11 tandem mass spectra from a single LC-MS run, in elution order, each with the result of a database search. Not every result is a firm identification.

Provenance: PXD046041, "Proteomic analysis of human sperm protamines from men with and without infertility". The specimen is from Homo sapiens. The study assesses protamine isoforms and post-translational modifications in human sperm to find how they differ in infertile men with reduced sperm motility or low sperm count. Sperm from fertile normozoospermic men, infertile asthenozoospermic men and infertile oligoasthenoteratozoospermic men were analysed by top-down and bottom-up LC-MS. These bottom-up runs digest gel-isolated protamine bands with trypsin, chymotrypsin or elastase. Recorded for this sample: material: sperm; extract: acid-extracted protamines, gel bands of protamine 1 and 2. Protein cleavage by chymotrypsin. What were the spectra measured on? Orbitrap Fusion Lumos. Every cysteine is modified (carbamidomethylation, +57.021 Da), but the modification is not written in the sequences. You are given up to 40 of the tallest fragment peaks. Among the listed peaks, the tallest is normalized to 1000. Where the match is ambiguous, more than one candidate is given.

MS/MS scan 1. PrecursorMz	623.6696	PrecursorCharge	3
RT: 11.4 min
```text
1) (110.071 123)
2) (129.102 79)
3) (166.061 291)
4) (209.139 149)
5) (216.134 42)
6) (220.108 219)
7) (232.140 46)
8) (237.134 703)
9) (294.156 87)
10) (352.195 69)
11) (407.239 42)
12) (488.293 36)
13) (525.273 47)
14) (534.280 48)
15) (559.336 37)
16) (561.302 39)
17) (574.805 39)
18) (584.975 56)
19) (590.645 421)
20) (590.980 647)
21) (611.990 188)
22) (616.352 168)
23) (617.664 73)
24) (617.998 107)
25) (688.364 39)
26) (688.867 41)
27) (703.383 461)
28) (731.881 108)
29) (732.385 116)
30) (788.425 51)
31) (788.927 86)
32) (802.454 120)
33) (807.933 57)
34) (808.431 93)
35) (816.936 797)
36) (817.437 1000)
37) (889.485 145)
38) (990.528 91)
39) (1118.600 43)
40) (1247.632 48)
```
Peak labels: H immonium 110.071; a(2) 209.139; internal-SK 216.134; y(2) 232.140; b(2) 237.134; b(3) 294.156; y(7)^2+ 352.195; b(4) 407.239; y(4) 488.293; b(10)-H2O^2+ 525.273; b(10)^2+ 534.280; y(5) 559.336; b(11)-H2O^2+ 574.805; y(17)^3+ 590.645; y(17)^3+ iso1 590.980; y(6) 616.352; precursor-H2O^3+ 617.664; precursor-NH3^3+ 617.998; y(13)^2+ 688.364; y(13)^2+ iso1 688.867; y(7) 703.383; y(14)^2+ 731.881; y(14)^2+ iso1 732.385; y(15)^2+ 788.425; y(15)^2+ iso1 788.927; y(8) 802.454; y(16)-H2O^2+ 807.933; y(16)-H2O^2+ iso1 808.431; y(16)^2+ 816.936; y(16)^2+ iso1 817.437; y(9) 889.485; y(10) 990.528; y(11) 1118.600; y(12) 1247.632
Potential peptides:
  VHGLSKEQTSVSGAQKGR | 0.99
Calculated mass: 1867.9864 Da; Explained intensity: 88%; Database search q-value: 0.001

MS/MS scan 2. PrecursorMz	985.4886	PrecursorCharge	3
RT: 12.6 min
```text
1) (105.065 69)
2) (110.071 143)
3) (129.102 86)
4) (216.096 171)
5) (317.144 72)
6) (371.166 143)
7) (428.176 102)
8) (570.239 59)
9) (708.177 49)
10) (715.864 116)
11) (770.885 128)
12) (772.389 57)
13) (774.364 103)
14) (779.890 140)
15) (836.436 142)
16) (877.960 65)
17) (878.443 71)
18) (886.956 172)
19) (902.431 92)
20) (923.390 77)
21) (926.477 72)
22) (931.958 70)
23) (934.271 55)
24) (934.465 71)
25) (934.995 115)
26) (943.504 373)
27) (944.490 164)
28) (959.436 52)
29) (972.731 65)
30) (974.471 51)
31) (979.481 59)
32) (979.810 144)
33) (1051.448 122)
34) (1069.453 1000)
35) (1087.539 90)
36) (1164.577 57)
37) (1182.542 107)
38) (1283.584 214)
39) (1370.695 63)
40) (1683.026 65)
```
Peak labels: H immonium 110.071; b(2) 216.096; b(3) 317.144; y(3) 371.166; b(4)-H2O 428.176; b(13)^2+ 715.864; b(14)-H2O^2+ 770.885; b(7) 774.364; b(14)^2+ 779.890; b(15)^2+ 836.436; b(16)-H2O^2+ 877.960; b(16)-NH3^2+ 878.443; b(16)^2+ 886.956; b(8) 902.431; y(16)^2+ 934.465; b(17)-NH3^2+ 934.995; b(17)^2+ 943.504; b(9) 959.436; precursor-H2O^3+ 979.481; precursor-NH3^3+ 979.810; y(9)-H2O 1051.448; y(9) 1069.453; b(10) 1087.539; y(10) 1182.542; y(11) 1283.584
Potential peptides:
  SQTEEKAQGKSQKQITIPSQEQEHSQ | 0.90
Calculated mass: 2953.4377 Da; Explained intensity: 79%; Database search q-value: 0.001

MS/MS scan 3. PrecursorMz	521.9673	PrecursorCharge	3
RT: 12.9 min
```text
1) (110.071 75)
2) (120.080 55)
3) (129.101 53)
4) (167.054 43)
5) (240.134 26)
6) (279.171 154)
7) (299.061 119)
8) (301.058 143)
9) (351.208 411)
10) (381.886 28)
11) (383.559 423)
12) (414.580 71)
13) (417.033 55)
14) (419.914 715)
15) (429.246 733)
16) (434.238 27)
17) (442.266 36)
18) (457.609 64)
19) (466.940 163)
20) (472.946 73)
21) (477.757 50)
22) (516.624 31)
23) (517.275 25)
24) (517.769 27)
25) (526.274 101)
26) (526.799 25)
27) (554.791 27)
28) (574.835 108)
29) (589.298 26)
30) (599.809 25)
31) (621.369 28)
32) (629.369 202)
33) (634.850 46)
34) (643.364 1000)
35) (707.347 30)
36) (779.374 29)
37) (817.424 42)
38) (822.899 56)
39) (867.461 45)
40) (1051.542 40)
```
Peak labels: H immonium 110.071; F immonium 120.080; y(2) 279.171; b(7)^2+ 442.266; b(10)^2+ 574.835; b(11)-NH3^2+ 634.850; b(11)^2+ 643.364
Potential peptides:
  RGKKRQEAPPHIF | 0.60

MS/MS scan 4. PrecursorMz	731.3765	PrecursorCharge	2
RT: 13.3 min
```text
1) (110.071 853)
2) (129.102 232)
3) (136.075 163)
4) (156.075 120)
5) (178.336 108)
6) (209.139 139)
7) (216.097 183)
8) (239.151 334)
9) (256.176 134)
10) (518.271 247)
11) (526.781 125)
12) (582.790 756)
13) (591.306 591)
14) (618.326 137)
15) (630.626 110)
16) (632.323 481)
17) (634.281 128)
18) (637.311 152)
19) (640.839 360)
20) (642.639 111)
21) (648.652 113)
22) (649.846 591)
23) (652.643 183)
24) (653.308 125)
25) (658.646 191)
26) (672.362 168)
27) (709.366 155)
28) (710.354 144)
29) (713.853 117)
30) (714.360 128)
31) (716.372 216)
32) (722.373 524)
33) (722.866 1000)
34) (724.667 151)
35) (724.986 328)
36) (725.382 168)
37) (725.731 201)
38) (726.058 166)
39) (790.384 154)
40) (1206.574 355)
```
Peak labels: H immonium 110.071; Y immonium 136.075; b(2)-NH3 239.151; b(2) 256.176; b(9)-NH3^2+ 518.271; b(9)^2+ 526.781; b(10)-NH3^2+ 582.790; b(10)^2+ 591.306; b(11)-NH3^2+ 632.323; y(5) 634.281; b(11)^2+ 640.839; b(6) 672.362; precursor-H2O^2+ 722.373; precursor-NH3^2+ 722.866; y(6) 790.384; y(10) 1206.574
Potential peptides:
  VRSLSERSHEVY | 0.99
Calculated mass: 1460.7372 Da; Explained intensity: 60%; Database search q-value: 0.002

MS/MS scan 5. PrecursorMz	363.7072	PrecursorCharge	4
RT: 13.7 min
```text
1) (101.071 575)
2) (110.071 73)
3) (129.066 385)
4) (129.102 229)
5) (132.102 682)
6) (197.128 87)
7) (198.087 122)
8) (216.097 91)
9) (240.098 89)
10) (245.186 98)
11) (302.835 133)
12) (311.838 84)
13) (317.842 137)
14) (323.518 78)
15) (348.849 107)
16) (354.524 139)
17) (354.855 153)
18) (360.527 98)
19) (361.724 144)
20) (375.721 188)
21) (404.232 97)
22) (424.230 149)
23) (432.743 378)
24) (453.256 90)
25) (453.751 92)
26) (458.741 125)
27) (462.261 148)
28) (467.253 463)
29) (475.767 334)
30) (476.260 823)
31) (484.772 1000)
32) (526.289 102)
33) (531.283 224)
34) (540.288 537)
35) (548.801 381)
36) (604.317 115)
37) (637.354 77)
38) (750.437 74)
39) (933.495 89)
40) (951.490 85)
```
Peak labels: Q immonium 101.071; H immonium 110.071; y(1) 132.102; internal-SQ-H2O 198.087; internal-SQ 216.097; y(2) 245.186; b(9)^3+ 317.842; b(10)^3+ 360.527; b(6)^2+ 375.721; b(7)^2+ 404.232; b(8)-NH3^2+ 424.230; b(8)^2+ 432.743; b(9)-H2O^2+ 467.253; b(9)^2+ 476.260; b(10)-H2O^2+ 531.283; b(10)^2+ 540.288; b(11)^2+ 604.317; b(5) 637.354; b(6) 750.437; b(9)-H2O 933.495
Potential peptides:
  KSQRHLGGSQQLL | 0.99
Calculated mass: 1450.8005 Da; Explained intensity: 56%; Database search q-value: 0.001

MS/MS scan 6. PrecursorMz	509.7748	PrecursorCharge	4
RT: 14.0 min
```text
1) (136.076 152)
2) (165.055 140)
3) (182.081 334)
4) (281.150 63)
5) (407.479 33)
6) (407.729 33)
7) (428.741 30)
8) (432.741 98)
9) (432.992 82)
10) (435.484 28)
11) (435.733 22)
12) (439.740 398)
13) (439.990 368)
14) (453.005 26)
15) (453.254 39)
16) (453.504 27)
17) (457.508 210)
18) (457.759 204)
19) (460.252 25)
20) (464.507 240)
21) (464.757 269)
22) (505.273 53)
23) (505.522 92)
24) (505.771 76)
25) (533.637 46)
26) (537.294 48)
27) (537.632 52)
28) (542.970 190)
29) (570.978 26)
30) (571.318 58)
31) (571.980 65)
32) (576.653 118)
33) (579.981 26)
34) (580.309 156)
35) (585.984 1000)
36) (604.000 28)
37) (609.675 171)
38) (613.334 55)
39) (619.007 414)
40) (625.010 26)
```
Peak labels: Y immonium 136.076; y(1) 182.081; y(2) 281.150; precursor-H2O^4+ 505.273; precursor-NH3^4+ 505.522; precursor-NH3^4+ iso1 505.771; b(13)^3+ 542.970; b(14)^3+ 585.984; b(15)^3+ 619.007
Potential peptides:
  VRYRVRSLSERSHEVY | 0.60

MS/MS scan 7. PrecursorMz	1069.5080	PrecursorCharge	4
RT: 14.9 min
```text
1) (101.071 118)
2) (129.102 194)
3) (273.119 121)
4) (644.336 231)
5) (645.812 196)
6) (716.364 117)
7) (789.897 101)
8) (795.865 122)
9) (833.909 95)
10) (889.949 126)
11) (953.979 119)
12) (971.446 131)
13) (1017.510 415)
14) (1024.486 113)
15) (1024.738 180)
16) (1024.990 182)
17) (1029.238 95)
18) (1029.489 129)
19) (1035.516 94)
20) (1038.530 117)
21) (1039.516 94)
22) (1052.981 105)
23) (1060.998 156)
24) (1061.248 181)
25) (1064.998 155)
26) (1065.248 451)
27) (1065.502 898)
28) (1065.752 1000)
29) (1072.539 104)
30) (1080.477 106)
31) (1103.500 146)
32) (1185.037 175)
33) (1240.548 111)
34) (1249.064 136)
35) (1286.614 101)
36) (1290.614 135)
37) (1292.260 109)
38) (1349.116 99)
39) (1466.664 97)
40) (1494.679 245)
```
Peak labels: Q immonium 101.071; b(3) 273.119; b(12)^2+ 644.336; y(10)^2+ 645.812; b(14)^2+ 716.364; b(15)^2+ 789.897; y(13)^2+ 795.865; b(17)^2+ 889.949; b(18)^2+ 953.979; y(16)^2+ 971.446; b(19)^2+ 1035.516; y(8) 1038.530; y(17)^2+ 1052.981; precursor-H2O^4+ 1064.998; precursor-NH3^4+ 1065.248; precursor-NH3^4+ iso1 1065.502; precursor-NH3^4+ iso2 1065.752; b(10) 1072.539; y(18)^2+ 1103.500; y(19)^2+ 1185.037; y(20)-NH3^2+ 1240.548; y(20)^2+ 1249.064; y(10) 1290.614; y(33)^3+ 1292.260; y(22)^2+ 1349.116; y(25)^2+ 1494.679
Potential peptides:
  SGQKGKQQTESKGSFSIQYTYHVDANDHDQSRK[Methyl]SQQY | 0.20
  SGQKGKQQTESKGSFSIQYTYHVDANDHDQSR[Methyl]KSQQY | 0.20
The site of the modification is ambiguous.

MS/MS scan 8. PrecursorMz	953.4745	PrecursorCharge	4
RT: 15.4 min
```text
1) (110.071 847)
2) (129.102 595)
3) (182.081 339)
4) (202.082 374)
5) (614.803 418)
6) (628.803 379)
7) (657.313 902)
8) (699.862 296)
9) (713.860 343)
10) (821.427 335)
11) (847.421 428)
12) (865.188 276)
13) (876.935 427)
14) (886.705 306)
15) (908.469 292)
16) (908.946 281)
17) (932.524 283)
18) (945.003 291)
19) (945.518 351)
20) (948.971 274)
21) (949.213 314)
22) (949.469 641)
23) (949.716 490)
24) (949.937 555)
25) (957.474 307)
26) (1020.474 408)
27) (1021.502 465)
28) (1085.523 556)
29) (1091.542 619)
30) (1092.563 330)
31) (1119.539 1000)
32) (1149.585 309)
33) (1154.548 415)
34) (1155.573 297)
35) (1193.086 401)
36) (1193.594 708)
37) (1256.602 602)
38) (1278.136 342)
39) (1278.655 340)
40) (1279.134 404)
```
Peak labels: H immonium 110.071; y(1) 182.081; b(2) 202.082; b(10)^2+ 628.803; b(11)^2+ 657.313; b(12)^2+ 713.860; b(14)^2+ 821.427; b(15)-H2O^2+ 876.935; precursor-H2O^4+ 948.971; precursor-NH3^4+ 949.213; precursor-NH3^4+ iso1 949.469; precursor-NH3^4+ iso2 949.716; b(26)^3+ 957.474; b(8) 1020.474; y(21)^2+ 1085.523; a(9) 1091.542; b(9) 1119.539; y(22)^2+ 1149.585; y(11) 1154.548; y(23)^2+ 1193.086; y(23)^2+ iso1 1193.594; b(10) 1256.602; y(25)^2+ 1278.136
Potential peptides:
  SNTEERLW[Trp->Kynurenin]VHGLSKEQTSVSGAQKGRKQGGSQSSY | 0.35

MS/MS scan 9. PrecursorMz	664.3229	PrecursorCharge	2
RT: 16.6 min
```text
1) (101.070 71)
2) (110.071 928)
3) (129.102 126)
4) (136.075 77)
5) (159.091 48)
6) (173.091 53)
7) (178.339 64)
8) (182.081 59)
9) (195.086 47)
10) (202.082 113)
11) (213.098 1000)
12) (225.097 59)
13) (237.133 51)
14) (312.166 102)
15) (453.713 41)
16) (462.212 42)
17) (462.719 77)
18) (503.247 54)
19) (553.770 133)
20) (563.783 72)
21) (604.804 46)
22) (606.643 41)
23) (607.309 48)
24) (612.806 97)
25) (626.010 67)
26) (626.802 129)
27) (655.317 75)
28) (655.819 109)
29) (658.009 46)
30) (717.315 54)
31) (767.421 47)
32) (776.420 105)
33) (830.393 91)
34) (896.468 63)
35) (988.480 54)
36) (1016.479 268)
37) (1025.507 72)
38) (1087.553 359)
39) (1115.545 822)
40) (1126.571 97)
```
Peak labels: H immonium 110.071; W immonium 159.091; y(2)-H2O 195.086; b(2) 202.082; y(2) 213.098; internal-VH 237.133; y(3) 312.166; y(9)^2+ 563.783; b(10)^2+ 626.802; precursor-H2O^2+ 655.317; precursor-H2O^2+ iso1 655.819; b(6) 717.315; y(6) 767.421; b(7) 830.393; y(7) 896.468; a(8) 988.480; b(8) 1016.479; y(8) 1025.507; a(9) 1087.553; b(9) 1115.545; y(9) 1126.571
Potential peptides:
  SNTEERLWVHG | 0.99
Calculated mass: 1326.6317 Da; Explained intensity: 78%; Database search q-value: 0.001

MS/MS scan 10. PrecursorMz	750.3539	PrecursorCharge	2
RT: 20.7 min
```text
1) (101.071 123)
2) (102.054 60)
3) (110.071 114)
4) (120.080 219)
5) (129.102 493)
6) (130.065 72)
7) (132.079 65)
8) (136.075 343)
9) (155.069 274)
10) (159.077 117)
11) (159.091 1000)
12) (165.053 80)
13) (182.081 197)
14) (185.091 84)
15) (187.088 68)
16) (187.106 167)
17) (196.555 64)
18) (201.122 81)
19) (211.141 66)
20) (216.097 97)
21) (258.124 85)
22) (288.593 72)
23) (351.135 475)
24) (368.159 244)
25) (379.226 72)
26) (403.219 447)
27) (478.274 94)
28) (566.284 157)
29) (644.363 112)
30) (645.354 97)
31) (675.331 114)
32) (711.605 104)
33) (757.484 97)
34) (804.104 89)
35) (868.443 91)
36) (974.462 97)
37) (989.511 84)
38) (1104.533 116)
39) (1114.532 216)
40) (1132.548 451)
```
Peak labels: Q immonium 101.071; Y immonium 136.075; W immonium 159.091; y(1) 182.081; y(2) 368.159; b(6) 644.363; b(9) 974.462; b(11)-H2O 1114.532; b(11) 1132.548
Potential peptides:
  KIDSTVSQDSAWY | 0.90
Calculated mass: 1498.6940 Da; Explained intensity: 39%; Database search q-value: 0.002

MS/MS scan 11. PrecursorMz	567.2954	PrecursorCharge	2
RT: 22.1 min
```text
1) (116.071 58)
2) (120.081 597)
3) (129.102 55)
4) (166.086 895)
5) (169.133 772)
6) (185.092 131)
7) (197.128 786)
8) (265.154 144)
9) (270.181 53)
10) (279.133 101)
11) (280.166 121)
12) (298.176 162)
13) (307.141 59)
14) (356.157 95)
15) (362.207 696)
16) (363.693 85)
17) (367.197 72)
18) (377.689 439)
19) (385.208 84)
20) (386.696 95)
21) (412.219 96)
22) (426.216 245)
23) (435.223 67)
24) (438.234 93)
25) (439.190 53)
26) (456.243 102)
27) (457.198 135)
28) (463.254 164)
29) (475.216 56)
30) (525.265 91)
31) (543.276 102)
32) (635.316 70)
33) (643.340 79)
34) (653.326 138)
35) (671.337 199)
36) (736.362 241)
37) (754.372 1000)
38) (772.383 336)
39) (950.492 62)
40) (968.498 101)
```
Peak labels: F immonium 120.081; y(1) 166.086; internal-PV-CO 169.133; b(2) 185.092; internal-PV 197.128; y(2) 265.154; a(3) 270.181; b(3)-H2O 280.166; b(3) 298.176; y(3) 362.207; b(4)-H2O 367.197; b(4) 385.208; b(5)-H2O 438.234; b(5) 456.243; y(4) 463.254; b(6)-H2O 525.265; b(6) 543.276; a(8) 643.340; b(8)-H2O 653.326; b(8) 671.337; b(9)-H2O 754.372; b(9) 772.383; b(11)-H2O 950.492; b(11) 968.498
Potential peptides:
  PSISASGATPVF | 0.99
Calculated mass: 1132.5764 Da; Explained intensity: 78%; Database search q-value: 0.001